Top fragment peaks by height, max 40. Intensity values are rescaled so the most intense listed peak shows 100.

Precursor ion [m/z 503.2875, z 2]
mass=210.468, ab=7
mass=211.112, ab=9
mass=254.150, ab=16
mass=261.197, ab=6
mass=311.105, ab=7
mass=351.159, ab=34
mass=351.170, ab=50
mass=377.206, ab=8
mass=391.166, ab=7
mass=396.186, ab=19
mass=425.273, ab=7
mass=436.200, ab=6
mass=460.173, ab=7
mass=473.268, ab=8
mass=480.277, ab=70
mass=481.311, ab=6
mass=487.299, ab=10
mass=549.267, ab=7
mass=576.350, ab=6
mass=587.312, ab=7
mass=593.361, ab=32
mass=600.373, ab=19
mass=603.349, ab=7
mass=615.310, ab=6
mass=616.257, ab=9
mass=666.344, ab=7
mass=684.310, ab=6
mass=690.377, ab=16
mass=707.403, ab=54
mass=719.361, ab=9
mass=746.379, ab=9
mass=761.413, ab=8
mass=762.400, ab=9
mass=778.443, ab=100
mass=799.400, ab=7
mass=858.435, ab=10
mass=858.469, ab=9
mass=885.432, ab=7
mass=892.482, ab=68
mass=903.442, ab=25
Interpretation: LNANIGYLK
Confidence: 99%
Precursor mass error: -5.0 ppm
Matched intensity: 53%
Backbone bonds with an ion: 6 of 8
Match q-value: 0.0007
Organism: Caulobacter vibrioides
Stretches of unproven order: G6-Y7, L8-K9
Annotation:
mass=210.468, ab=7, ion=?
mass=211.112, ab=9, ion=?
mass=254.150, ab=16, ion=?
mass=261.197, ab=6, ion=?
mass=311.105, ab=7, ion=?
mass=351.159, ab=34, ion=?
mass=351.170, ab=50, ion=?
mass=377.206, ab=8, ion=?
mass=391.166, ab=7, ion=?
mass=396.186, ab=19, ion=b4-17
mass=425.273, ab=7, ion=?
mass=436.200, ab=6, ion=?
mass=460.173, ab=7, ion=?
mass=473.268, ab=8, ion=?
mass=480.277, ab=70, ion=y4
mass=481.311, ab=6, ion=?
mass=487.299, ab=10, ion=?
mass=549.267, ab=7, ion=?
mass=576.350, ab=6, ion=?
mass=587.312, ab=7, ion=?
mass=593.361, ab=32, ion=y5
mass=600.373, ab=19, ion=?
mass=603.349, ab=7, ion=?
mass=615.310, ab=6, ion=?
mass=616.257, ab=9, ion=?
mass=666.344, ab=7, ion=?
mass=684.310, ab=6, ion=?
mass=690.377, ab=16, ion=y6-17
mass=707.403, ab=54, ion=y6
mass=719.361, ab=9, ion=?
mass=746.379, ab=9, ion=b7
mass=761.413, ab=8, ion=y7-17
mass=762.400, ab=9, ion=?
mass=778.443, ab=100, ion=y7
mass=799.400, ab=7, ion=?
mass=858.435, ab=10, ion=?
mass=858.469, ab=9, ion=?
mass=885.432, ab=7, ion=?
mass=892.482, ab=68, ion=y8
mass=903.442, ab=25, ion=?

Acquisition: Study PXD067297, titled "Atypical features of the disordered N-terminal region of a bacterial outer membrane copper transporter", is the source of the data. The sample originates from Caulobacter vibrioides NA1000. Sample details: strain: NA1000; medium: PYE. Proteins were proteolysed with trypsin. MS used: timsTOF Pro.